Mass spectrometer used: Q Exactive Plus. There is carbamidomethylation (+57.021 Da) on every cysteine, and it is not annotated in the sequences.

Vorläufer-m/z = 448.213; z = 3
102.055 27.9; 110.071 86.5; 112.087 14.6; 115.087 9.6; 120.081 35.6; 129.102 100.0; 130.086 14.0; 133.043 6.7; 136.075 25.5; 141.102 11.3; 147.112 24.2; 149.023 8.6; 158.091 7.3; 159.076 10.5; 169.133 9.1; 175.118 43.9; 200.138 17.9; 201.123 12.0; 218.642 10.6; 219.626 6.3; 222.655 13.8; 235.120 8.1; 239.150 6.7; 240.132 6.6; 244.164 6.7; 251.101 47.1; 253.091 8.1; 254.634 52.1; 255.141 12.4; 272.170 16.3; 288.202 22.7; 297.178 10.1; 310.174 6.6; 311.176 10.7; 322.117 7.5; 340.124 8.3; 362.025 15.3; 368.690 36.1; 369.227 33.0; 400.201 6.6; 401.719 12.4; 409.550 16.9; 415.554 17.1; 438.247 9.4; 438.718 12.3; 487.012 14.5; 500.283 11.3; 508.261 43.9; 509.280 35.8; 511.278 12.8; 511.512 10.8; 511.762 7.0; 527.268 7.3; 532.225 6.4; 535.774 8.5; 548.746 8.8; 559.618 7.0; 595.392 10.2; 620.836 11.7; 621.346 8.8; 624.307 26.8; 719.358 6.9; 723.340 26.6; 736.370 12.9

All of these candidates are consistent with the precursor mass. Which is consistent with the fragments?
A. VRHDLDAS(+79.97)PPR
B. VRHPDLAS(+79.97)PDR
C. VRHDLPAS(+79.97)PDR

It is A, VRHDLDAS(+79.97)PPR.

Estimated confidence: 0.99
Ion assignments: H immonium at 110.071, R-NH3 immonium at 112.087, b2-NH3^2 at 120.081, y1-NH3 at 158.091, y1 at 175.118, y4-H3PO4^2 at 219.626, b2-NH3 at 239.150, int(HD) at 253.091, b4^2 at 254.634, y2-NH3 at 255.141, y2 at 272.170, b5^2 at 311.176, b6^2 at 368.690, y3 at 369.227, p-H3PO4^3 at 415.554, y4-H3PO4 at 438.247, b8-H3PO4^2 at 438.718, b4 at 508.261, y5-H3PO4 at 509.280, b10-H3PO4^2 at 535.774, b5 at 621.346, y6-H3PO4 at 624.307, b6 at 736.370